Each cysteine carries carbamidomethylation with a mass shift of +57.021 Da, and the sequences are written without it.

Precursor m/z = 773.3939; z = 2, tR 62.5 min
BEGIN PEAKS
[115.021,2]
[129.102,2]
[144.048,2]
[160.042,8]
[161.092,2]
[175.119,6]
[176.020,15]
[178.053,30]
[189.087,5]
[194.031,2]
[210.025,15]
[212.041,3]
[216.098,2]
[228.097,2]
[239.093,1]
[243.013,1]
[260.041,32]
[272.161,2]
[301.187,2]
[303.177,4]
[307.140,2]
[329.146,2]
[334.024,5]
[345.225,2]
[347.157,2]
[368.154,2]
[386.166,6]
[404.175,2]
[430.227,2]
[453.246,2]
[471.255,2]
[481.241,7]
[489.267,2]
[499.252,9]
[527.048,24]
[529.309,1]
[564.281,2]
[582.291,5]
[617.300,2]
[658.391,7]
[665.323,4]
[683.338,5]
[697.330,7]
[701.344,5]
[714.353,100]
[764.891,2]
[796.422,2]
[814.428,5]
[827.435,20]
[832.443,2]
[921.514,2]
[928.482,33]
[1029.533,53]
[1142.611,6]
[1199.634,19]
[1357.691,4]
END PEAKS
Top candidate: STGTGLTTLPANEQR [99%]
Molecular formula: C63H108N20O25
Monoisotopic mass: 1544.7794 Da
Bonds covered: 10 of 14
Stretches of unproven order: S1-T2, G3-T4, A11-E13
Labelled peaks: 161.092 [a2], 175.119 [y1], 189.087 [b2], 216.098 [int(GTG)], 228.097 [b3-H2O], 272.161 [int(TGL)], 303.177 [y2], 329.146 [b4-H2O], 347.157 [b4], 386.166 [b5-H2O], 404.175 [b5], 499.252 [b6-H2O], 617.300 [y5], 697.330 [y6-NH3], 701.344 [b8-H2O], 714.353 [y6], 764.891 [precursor-NH3^2], 814.428 [b9-H2O], 827.435 [y7], 832.443 [b9], 928.482 [y8], 1029.533 [y9], 1142.611 [y10], 1199.634 [y11], 1357.691 [y13]

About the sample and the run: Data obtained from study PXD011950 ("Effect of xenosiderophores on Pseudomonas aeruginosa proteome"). Species sampled: Pseudomonas aeruginosa PAO1. Conditions of this sample: strain: PAO1; material: cell lysate; medium: iron-starvation medium. Digestion was done with trypsin. Spectra were acquired on Q Exactive.